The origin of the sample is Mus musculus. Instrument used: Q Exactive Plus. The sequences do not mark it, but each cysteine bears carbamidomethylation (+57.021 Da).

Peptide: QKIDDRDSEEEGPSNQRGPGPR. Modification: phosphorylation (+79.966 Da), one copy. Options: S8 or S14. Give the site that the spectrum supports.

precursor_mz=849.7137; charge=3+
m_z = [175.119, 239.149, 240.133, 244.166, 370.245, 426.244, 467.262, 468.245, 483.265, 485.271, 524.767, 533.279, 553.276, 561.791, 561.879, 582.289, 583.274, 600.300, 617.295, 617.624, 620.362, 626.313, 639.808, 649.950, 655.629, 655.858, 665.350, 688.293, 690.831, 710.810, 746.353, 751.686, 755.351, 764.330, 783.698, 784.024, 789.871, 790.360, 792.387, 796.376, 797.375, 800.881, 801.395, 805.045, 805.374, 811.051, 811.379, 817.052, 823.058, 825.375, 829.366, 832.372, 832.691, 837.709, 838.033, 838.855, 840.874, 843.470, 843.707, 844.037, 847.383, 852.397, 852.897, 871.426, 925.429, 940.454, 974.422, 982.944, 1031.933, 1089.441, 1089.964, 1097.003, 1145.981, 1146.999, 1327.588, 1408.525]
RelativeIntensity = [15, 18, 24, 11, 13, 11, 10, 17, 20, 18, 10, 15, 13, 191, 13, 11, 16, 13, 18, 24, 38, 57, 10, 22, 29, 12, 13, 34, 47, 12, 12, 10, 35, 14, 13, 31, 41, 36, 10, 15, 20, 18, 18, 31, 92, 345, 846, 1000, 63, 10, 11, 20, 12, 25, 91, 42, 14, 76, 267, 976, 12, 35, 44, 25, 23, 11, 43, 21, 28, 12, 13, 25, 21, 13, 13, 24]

y11^2+ at 561.791, y12^2+ at 626.313 and y13^2+ at 690.831: consistent with S8, not with S14. The modification is on S8: QKIDDRDS[Phospho]EEEGPSNQRGPGPR.

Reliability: confident
What each peak is:
precursor-H3PO4^3+	817.05
precursor-NH3^3+	844.04
precursor-H2O^3+	843.71
y11^2+	561.79
y12^2+	626.31
y13^2+	690.83
y17^2+	974.42
y15^2+	838.86
y15-H3PO4^2+	789.87
y15-H3PO4^2+ 13C	790.36
y14^2+	755.35
y18^2+	1031.93
b7	871.43
y20-H3PO4^2+	1097.00
b2-NH3	240.13
b11-NH3	1408.53
y17-H3PO4^2+	925.43
y18-H3PO4^2+	982.94
y20^2+	1145.98
y5	483.27
b4	485.27
b2-H2O	239.15
b4-NH3	468.25
b5-NH3	583.27
y10^2+	533.28
y1	175.12
y20^3+	764.33
b11-H3PO4	1327.59
y11-NH3^2+	553.28
b3	370.25
b5	600.30
y14-H2O^2+	746.35
y16-H3PO4^2+	847.38
y19^2+	1089.44
y4	426.24
b8-H3PO4	940.45
b5-H2O	582.29
b4-H2O	467.26
y10-NH3^2+	524.77